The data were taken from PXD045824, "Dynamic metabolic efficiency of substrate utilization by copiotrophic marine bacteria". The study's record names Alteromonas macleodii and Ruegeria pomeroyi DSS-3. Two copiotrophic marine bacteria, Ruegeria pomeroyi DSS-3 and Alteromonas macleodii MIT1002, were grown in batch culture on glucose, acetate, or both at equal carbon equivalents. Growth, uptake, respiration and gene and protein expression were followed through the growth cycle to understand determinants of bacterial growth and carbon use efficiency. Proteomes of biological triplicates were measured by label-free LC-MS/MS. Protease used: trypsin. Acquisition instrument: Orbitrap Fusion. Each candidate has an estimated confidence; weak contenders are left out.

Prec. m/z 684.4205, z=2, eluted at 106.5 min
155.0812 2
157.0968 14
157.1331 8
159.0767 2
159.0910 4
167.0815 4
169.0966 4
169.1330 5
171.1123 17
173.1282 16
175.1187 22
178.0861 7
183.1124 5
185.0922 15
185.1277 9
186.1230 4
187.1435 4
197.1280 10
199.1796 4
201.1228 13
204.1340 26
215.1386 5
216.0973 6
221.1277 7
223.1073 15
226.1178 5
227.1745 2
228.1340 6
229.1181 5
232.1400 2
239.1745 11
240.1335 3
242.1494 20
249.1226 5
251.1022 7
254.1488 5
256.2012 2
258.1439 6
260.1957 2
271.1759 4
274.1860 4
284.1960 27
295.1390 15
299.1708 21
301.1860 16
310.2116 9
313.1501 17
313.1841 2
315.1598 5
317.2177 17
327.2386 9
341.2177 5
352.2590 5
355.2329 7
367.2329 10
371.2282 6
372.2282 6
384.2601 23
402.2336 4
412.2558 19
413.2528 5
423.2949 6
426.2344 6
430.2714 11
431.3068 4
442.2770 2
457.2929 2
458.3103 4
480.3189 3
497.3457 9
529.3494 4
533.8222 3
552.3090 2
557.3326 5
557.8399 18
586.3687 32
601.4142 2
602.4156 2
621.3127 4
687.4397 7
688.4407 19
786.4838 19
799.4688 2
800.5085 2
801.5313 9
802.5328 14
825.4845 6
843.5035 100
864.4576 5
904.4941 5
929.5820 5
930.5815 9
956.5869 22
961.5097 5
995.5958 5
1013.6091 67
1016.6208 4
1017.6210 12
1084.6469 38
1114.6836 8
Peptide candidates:
1. LGIAGLGTVGVGVVR | 99%
Molecular formula: C61H110N18O17 | Calculated mass: 1366.8296 Da | Explained intensity: 49% | Cleavages seen: 12 of 14 | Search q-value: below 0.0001 | Order not fixed by the main ion series: L1-G2, T8-V9
Annotated peaks: 171.1123 b2, 175.1187 y1, 228.1340 internal-GLG, 240.1335 internal-GTV-H2O, 242.1494 internal-GIA, 256.2012 a3, 258.1439 internal-GTV, 274.1860 y2, 284.1960 b3, 299.1708 internal-GIAG, 313.1841 internal-VGVG, 327.2386 a4, 355.2329 b4, 371.2282 internal-LGTV, 384.2601 a5, 412.2558 b5, 413.2528 y4-NH3, 430.2714 y4, 529.3494 y5, 533.8222 y12-H2O++, 586.3687 y6, 786.4838 y8, 825.4845 y9-H2O, 843.5035 y9, 956.5869 y10, 995.5958 b12, 1013.6091 y11, 1084.6469 y12